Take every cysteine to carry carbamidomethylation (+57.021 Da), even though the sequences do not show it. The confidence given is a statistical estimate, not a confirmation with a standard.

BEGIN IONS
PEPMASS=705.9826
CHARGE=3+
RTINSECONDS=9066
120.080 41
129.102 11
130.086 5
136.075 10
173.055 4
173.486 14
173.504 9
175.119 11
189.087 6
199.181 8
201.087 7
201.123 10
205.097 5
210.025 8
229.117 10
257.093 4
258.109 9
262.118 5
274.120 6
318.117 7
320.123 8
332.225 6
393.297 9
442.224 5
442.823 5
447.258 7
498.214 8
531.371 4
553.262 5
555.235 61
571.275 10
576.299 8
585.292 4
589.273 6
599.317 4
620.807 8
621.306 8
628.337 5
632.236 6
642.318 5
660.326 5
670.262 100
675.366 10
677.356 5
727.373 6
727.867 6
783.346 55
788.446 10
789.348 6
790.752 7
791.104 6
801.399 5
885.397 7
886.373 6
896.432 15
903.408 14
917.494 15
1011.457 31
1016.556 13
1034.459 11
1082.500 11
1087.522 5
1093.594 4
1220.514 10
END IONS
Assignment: TSSLAEAENMADLIDGYCR
Assignment confidence: very high
PTMs: only the fixed ones; Molecular formula: C86H138N24O34S2; Theoretical neutral mass: 2114.9249 Da; Matched intensity: 57%; Cleavages seen: 11 of 18; Source protein: Protein-tyrosine kinase 2-beta (Ptk2b, Q9QVP9); Location: 335-353; Observed mass: 2114.926 Da
Annotation:
175.119 y1
498.214 y3
555.235 y4
670.262 y5
783.346 y6
896.432 y7
1011.457 y8
1082.500 y9
189.087 b2
660.326 b7
903.408 b9
1034.459 b10
1220.514 b12
258.109 b3-H2O
442.224 b5-H2O
571.275 b6-H2O
642.318 b7-H2O
885.397 b9-H2O
886.373 b9-NH3
173.055 int. DG
201.087 int. AE
201.123 int. SL
229.117 int. DL
136.075 Y immonium

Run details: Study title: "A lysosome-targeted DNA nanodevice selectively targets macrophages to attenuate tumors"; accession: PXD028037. The sample was taken from Mus musculus. enzyme=trypsin. Measured on Orbitrap Fusion Lumos (HCD).